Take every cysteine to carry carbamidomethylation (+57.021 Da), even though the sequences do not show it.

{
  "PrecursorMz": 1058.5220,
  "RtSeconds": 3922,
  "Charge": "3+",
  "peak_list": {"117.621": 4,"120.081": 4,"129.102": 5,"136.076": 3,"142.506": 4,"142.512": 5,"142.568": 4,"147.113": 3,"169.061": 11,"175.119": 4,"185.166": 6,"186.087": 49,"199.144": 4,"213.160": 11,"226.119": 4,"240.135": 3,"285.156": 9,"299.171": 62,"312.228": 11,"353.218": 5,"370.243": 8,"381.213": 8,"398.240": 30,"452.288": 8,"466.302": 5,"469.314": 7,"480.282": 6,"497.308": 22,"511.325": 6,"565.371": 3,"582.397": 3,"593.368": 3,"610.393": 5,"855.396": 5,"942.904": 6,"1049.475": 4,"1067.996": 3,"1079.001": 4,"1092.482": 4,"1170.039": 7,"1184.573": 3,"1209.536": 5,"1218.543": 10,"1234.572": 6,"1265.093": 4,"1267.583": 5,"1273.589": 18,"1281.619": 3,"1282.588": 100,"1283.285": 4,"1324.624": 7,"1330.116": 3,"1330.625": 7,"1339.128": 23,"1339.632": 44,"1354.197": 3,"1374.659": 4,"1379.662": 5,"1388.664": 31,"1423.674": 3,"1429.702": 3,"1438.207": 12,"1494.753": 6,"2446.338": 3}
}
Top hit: GQLVVIPQGFAYVVQSHQNNFEWISFK with a calcium ion in place of two protons (+37.947 Da) (unlocalised)
Chance of being right: 0.40
Could also be: other (prob. 0.60)
Peak identities: 147.113 is y1+, 381.213 is y3+, 1067.996 is y17++, 1170.039 is y19++, 1282.588 is y21++, 1339.128 is y22++, 1388.664 is y23++, 1438.207 is y24++, 1494.753 is y25++, 186.087 is b2+, 299.171 is b3+, 398.240 is b4+, 497.308 is b5+, 610.393 is b6+, 129.102 is y1-H2O+, 1273.589 is y21-H2O++, 1330.116 is y22-H2O++, 1330.625 is y22-NH3++, 1379.662 is y23-H2O++, 169.061 is b2-NH3+, 480.282 is b5-NH3+, 593.368 is b6-NH3+, 370.243 is a4+, 469.314 is a5+, 582.397 is a6+, 185.166 is internal LV-CO, 199.144 is internal VV, 213.160 is internal LV, 226.119 is internal PQ, 312.228 is internal LVV, 120.081 is immonium F, 136.076 is immonium Y, 1339.632 is y22++ isotope

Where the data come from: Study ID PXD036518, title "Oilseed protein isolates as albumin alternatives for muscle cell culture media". Sample details: organism: Brassica napus; material: rapeseed protein isolate; extract: alkaline extraction, acid precipitation, soluble at pH 7.2, ultrafiltration 3 kDa. The peptides come from proteins digested with trypsin. MS2 spectra: HCD, acquired on Orbitrap Exploris 480.